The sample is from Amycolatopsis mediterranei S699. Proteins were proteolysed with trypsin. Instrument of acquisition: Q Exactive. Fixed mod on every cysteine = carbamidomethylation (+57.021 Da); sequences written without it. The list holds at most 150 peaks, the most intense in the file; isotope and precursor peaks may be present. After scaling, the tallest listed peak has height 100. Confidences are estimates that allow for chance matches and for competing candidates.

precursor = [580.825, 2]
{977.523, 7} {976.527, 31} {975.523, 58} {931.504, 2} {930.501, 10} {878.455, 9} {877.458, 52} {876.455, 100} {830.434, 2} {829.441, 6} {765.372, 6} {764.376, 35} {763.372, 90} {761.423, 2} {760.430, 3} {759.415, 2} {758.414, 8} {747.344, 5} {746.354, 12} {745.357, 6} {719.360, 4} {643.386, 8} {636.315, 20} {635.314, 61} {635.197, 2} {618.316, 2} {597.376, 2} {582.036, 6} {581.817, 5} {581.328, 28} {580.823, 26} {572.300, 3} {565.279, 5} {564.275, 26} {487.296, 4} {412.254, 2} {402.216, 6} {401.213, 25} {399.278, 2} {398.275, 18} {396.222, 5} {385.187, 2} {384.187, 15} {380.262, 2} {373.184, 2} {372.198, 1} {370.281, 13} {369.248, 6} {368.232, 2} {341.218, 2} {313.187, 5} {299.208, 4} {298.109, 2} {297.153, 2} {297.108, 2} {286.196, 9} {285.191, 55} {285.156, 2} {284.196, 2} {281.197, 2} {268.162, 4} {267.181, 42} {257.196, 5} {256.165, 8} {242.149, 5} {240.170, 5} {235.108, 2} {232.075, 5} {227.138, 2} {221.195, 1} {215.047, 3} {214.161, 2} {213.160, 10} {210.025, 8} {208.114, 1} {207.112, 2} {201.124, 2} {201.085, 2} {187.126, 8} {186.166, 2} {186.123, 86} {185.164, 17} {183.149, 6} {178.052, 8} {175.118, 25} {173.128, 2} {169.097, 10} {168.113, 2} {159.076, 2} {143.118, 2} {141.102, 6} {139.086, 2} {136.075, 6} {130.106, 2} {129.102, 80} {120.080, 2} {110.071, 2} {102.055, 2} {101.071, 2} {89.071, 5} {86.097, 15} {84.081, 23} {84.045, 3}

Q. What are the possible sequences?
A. GKVIQAYPER (high, 99%)

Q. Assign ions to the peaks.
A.
175.118 y(1)
401.213 y(3)
564.275 y(4)
635.314 y(5)
763.372 y(6)
876.455 y(7)
975.523 y(8)
186.123 b(2)
285.191 b(3)
398.275 b(4)
597.376 b(6)
760.430 b(7)
384.187 y(3)-NH3
745.357 y(6)-H2O
373.184 y(6)-H2O²⁺
168.113 b(2)-H2O
169.097 b(2)-NH3
267.181 b(3)-H2O
268.162 b(3)-NH3
380.262 b(4)-H2O
257.196 a(3)
370.281 a(4)
580.823 precursor²⁺
185.164 int VI-CO
207.112 int AY-CO
213.160 int VI
235.108 int AY
242.149 int IQ
313.187 int IQA
341.218 int VIQ
412.254 int VIQA
84.045 immonium E-H2O
84.081 immonium K-NH3
86.097 immonium L/I
101.071 immonium Q
102.055 immonium E
136.075 immonium Y
186.166 int VI-CO M+1
187.126 b(2) M+1
214.161 int VI M+1
286.196 b(3) M+1
385.187 y(3)-NH3 M+1
399.278 b(4) M+1
402.216 y(3) M+1
565.279 y(4) M+1
581.328 precursor²⁺ M+1
636.315 y(5) M+1
764.376 y(6) M+1
765.372 y(6) M+2
877.458 y(7) M+1
878.455 y(7) M+2
976.527 y(8) M+1
977.523 y(8) M+2

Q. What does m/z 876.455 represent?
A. At m/z 876.455: y(7), corresponding to the last 7 residues (IQAYPER), charge 1+.

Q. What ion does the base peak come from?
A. The signal at m/z 876.455 corresponds to y(7), namely the last 7 residues (IQAYPER), charge 1+.

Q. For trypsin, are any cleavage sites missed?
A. Missed sites: 1, after K2.